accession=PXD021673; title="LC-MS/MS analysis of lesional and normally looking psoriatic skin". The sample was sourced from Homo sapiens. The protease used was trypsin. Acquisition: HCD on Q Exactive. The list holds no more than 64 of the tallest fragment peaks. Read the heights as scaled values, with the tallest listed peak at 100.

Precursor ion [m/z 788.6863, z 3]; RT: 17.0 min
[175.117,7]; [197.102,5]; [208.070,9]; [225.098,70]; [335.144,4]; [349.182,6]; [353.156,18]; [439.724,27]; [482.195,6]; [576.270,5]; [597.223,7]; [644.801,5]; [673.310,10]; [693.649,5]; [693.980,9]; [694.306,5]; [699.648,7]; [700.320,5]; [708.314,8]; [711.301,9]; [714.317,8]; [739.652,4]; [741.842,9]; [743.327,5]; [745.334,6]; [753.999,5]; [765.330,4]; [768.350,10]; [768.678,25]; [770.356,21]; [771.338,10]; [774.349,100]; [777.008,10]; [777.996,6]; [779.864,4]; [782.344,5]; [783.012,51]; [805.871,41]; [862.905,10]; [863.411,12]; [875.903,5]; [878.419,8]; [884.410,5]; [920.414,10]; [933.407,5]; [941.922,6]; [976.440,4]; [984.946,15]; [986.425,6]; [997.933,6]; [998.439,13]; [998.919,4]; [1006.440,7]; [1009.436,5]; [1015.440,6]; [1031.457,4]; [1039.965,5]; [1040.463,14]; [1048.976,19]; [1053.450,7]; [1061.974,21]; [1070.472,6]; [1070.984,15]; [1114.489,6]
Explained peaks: y1 at 175.12, a2 at 197.10, b2 at 225.10, b3-H2O at 335.14, b3 at 353.16, y8^2 at 439.72, b4 at 482.20, y11^2 at 576.27, b5 at 597.22, y12^2 at 644.80, y13^2 at 673.31, y14^2 at 741.84, y15^2 at 770.36, parent-NH3^3 at 783.01, y16^2 at 805.87, y17-NH3^2 at 875.90, y17^2 at 884.41, y18-NH3^2 at 933.41, y18^2 at 941.92, y9-NH3 at 976.44, y19-NH3^2 at 997.93, y19-NH3^2 isotope at 998.44, y19^2 at 1006.44, y20-NH3^2 at 1061.97, y20^2 at 1070.47
First choice: SHQEDR(cit)AGHGHSADSSRQSGTR
Estimated probability: 0.90
Alternatives: none close
PTMs: citrullination on R6; Molecular formula: C90H142N38O38; Theoretical neutral mass: 2363.0347 Da; Matched intensity: 47%; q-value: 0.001; From protein: Filaggrin (FLG, P20930)